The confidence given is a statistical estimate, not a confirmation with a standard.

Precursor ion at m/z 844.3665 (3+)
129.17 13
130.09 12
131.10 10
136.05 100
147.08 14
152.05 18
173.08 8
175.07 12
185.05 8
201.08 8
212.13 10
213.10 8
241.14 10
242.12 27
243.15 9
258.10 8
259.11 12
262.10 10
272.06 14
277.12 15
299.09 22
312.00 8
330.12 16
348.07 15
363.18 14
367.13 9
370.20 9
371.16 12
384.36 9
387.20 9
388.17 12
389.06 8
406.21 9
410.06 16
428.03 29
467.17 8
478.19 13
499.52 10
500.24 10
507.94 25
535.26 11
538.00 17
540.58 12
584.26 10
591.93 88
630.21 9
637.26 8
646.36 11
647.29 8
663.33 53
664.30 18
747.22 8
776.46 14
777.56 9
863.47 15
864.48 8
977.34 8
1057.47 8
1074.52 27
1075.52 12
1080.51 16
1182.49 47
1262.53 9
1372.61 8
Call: LQEEFEATLGGS[+79.9663]DPNSIANDTDK
P(correct): 0.50
Alternative assignments: LQEEFEAT[+79.9663]LGGSDPNSIANDTDK [0.45]
Ion assignments under the best match: 147.08: y1, 262.10: y2, 363.18: y3, 478.19: y4, 663.33: y6, 776.46: y7, 863.47: y8, 977.34: y9, 1074.52: y10, 538.00: y10(2+), 242.12: b2, 371.16: b3, 500.24: b4, 647.29: b5, 129.17: y1-H2O, 1057.47: y10-NH3, 1372.61: y14-H3PO4, 664.30: y6 13C, 777.56: y7 13C, 864.48: y8 13C, 1075.52: y10 13C

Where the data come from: The sample under study is from Mus musculus. Spectra were acquired on Orbitrap Fusion Lumos. Expect fragment mass errors of up to 0.5 m/z.